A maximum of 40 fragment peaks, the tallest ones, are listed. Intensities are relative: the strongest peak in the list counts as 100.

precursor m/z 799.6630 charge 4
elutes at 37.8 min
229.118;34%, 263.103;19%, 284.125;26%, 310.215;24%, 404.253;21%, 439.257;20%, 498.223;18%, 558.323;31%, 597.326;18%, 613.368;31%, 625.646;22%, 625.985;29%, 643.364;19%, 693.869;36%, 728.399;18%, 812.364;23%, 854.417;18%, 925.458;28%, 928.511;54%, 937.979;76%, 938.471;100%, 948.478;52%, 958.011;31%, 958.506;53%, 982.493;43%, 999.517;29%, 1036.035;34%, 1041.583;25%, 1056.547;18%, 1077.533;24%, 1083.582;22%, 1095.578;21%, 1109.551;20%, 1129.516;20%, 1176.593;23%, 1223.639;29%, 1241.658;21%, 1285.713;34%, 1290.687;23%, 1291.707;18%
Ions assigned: y4+ = 404.25, y10++ = 597.33, y11+ = 1290.69, y17++ = 937.98, y17+++ = 625.65, y19++ = 1036.04, y10-NH3+ = 1176.59, y20-H2O++ = 1083.58, b9-NH3++ = 498.22, internal-PAD = 284.13, internal-LPV = 310.22, y17+++ isotope = 625.99
Interpretation: SIANNVEFHLPVPADVDSPHFQTYIGTVK 0.60; alternatively none of these 0.40

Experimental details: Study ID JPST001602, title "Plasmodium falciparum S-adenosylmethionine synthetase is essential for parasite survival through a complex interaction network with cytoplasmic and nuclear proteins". Experimental condition: organism: Plasmodium falciparum; strain: NF54; extract: streptavidin pull-down of biotinylated proteins; method: nanoLC-MS/MS Orbitrap Exploris 480 DDA positive mode. Proteolysis was carried out with trypsin. Which fragmentation method? HCD.